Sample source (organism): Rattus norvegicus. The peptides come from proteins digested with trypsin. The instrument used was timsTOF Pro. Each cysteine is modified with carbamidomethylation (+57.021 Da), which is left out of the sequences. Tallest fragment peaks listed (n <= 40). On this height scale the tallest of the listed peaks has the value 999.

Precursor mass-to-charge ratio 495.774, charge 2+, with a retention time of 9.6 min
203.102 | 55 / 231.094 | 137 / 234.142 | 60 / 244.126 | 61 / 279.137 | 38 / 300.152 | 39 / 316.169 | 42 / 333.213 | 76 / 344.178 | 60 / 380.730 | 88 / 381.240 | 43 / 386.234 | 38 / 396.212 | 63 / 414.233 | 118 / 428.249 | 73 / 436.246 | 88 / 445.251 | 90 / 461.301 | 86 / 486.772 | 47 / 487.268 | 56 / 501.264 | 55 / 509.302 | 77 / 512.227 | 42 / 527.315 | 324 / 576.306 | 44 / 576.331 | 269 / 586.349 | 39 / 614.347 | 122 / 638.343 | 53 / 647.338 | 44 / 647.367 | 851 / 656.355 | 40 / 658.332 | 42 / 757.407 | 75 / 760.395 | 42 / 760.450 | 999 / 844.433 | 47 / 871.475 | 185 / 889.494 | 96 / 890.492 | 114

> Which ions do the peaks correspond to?
a2: 203.102
b2: 231.094
y2: 234.142
internal-DK: 244.126
internal-LAD: 300.152
y3: 333.213
b3: 344.178
y7²⁺: 380.730
internal-ADKV: 414.233
internal-LADK: 428.249
y8-H2O²⁺: 436.246
y8²⁺: 445.251
y4: 461.301
precursor-H2O²⁺: 486.772
precursor-NH3²⁺: 487.268
b5-H2O: 512.227
y5: 576.331
y6: 647.367
b6: 658.332
b7: 757.407
y7: 760.450
b8: 844.433
y8-H2O: 871.475
y8: 889.494

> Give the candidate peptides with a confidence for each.
TELADKVSK (99%)

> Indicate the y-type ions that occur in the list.
y2, y3, y4, y5, y6, y7 and y8.

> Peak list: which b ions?
b2, b3, b6, b7 and b8.